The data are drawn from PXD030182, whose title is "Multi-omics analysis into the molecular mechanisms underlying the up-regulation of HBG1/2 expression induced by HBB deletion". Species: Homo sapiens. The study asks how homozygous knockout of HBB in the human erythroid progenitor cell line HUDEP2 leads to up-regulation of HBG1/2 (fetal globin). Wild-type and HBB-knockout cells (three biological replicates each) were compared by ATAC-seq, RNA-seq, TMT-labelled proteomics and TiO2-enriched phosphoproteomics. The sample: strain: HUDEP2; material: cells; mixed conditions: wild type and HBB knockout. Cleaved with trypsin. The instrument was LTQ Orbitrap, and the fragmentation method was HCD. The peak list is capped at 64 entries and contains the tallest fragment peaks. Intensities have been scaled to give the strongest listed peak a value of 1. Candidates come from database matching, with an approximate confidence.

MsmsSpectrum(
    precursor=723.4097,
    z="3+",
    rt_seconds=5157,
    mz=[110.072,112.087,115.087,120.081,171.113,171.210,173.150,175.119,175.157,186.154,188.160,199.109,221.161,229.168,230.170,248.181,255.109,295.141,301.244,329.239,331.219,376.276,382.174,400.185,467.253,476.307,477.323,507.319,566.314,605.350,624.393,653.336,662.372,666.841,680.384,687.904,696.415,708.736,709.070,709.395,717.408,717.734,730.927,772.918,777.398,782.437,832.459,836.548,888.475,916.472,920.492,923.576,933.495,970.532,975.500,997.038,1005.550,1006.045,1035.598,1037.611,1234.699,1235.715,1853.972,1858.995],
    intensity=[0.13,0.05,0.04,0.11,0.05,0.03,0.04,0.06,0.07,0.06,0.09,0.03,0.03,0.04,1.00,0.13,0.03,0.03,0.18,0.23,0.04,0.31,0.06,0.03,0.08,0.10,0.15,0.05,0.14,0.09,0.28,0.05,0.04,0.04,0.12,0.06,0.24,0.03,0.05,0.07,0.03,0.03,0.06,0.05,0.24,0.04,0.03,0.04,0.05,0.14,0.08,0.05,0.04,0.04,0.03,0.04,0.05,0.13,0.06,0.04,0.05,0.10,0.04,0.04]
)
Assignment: (tmt)-VFEGN(deam)RPTNSIVFTK(tmt)
Est. probability: 99%
Modified residues: a TMT 6/10/11-plex tag on the N-terminus, deamidation on N5 and a TMT 6/10/11-plex tag on K15 | Formula: C93[13C]8H160N22[15N]2O28 | Theoretical neutral mass: 2167.2043 Da | Error: +1.4 ppm | Explained intensity: 66% | Bond coverage: 12 of 14 | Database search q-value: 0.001 | Precursor neutral mass: 2167.207 Da | Stretches of unproven order: P7-T8, I11-V12
Assigned peaks: 112.087 -> imm R-NH3 | 120.081 -> imm F | 171.113 -> int. PT-CO | 199.109 -> int. PT | 230.170 -> whole tag | 301.244 -> a1 | 329.239 -> b1 | 376.276 -> y1 | 400.185 -> int. PTNS | 467.253 -> b6++ | 476.307 -> b2 | 477.323 -> y2 | 605.350 -> b3 | 624.393 -> y3 | 662.372 -> b4 | 666.841 -> b10++ | 687.904 -> y10-NH3++ | 696.415 -> y10++ | 717.408 -> p-H2O+++ | 717.734 -> p-NH3+++ | 772.918 -> b12++ | 777.398 -> b5 | 782.437 -> y12++ | 836.548 -> y5 | 916.472 -> b6-NH3 | 920.492 -> y14++ | 923.576 -> y6 | 933.495 -> b6 | 1037.611 -> y7 | 1235.715 -> y9